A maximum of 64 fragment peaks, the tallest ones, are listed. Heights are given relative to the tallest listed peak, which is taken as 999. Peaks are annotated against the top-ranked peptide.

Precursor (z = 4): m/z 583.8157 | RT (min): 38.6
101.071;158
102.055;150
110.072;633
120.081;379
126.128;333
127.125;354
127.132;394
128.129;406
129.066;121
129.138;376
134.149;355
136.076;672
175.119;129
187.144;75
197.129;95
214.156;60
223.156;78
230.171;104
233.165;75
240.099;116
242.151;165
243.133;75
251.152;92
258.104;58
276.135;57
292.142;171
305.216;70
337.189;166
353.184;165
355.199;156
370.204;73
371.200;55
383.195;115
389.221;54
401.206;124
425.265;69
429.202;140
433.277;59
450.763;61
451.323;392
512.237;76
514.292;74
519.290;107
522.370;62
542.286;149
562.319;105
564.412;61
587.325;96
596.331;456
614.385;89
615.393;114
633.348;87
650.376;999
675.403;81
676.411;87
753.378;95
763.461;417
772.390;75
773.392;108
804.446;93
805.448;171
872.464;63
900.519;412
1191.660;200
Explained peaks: y1 +R (175.12), y3 +HL (425.27), y5 +PQ (650.38), y6 +L (763.46), y7 +H (900.52), y7++ (450.76), y8++ +H (519.29), y10 +PG (1191.66), y10++ (596.33), y5-NH3 (633.35), b4-NH3 (383.20), b5-NH3 (512.24), b7-NH3 (753.38), a1 (101.07), PGH internal (292.14), QLQ[-17.0265] internal (353.18), GTLE internal (401.21), PGHH internal (429.20), PGHHL internal (542.29), E immonium (102.06), H immonium (110.07), F immonium (120.08)
Top hit: QGTLEQLQ[-17.0265]FIPGHHLPQHLR, 35%; QGTLEQ[-17.0265]LQFIPGHHLPQHLR, 30%
Too few site-determining ions to place the modification firmly.
Neutral mass: 2331.234 Da

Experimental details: Taxon: Mus musculus. Enzyme used for proteolysis: trypsin. The peptides were measured on Orbitrap Fusion Lumos.